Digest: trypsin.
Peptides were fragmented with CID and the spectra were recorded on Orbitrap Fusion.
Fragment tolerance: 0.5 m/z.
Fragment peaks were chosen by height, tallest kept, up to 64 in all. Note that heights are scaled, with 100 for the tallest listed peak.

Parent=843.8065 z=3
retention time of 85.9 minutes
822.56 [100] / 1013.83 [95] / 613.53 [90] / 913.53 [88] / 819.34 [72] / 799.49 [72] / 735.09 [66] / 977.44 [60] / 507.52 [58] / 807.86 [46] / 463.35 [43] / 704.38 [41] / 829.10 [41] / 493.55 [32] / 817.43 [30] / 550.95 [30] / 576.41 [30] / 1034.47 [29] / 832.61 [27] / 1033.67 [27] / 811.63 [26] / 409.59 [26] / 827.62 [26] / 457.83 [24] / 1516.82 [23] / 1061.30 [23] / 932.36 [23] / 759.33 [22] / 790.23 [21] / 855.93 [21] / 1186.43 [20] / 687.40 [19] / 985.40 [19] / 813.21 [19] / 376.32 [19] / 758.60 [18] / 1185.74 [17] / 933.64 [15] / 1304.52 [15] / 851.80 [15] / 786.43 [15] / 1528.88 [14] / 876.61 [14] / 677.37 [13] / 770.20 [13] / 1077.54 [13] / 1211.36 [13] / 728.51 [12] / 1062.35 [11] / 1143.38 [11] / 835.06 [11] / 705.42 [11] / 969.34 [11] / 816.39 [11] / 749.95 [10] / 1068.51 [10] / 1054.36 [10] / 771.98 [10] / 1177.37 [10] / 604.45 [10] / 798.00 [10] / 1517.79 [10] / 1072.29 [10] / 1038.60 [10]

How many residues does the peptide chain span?
16 residues.

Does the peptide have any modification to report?
Modified: yes (a TMT 6/10/11-plex tag on the N-terminus, a TMT 6/10/11-plex tag on K1 and a TMT 6/10/11-plex tag on K16).

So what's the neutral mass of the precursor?
The expression (m/z − 1.00728) × 3 evaluates to 2528.398 Da.

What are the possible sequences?
[TMT6plex]-K[TMT6plex]TEPVPDQDELDQLSK[TMT6plex]
P(correct): 0.99

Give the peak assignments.
b5 1013.83
b7++ 613.53
b12++ 913.53
y5 819.34
b9++ 735.09
b13++ 977.44
b5++ 507.52
y2 463.35
y4 704.38
b3 817.43
y3 576.41
b14++ 1034.47
b3++ 409.59
b4++ 457.83
y11 1516.82
y6 932.36
y11++ 759.33
b11++ 855.93
y4-NH3 687.40
y1 376.32
y9 1304.52
b8++ 677.37
b15++ 1077.54
y4 M+1 705.42
y11 M+1 1517.79

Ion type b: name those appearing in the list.
b3, b4, b5, b7, b8, b9, b11, b12, b13, b14 and b15.

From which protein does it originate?
Carboxypeptidase A1 (CPA1, P15085), residues 319 to 334.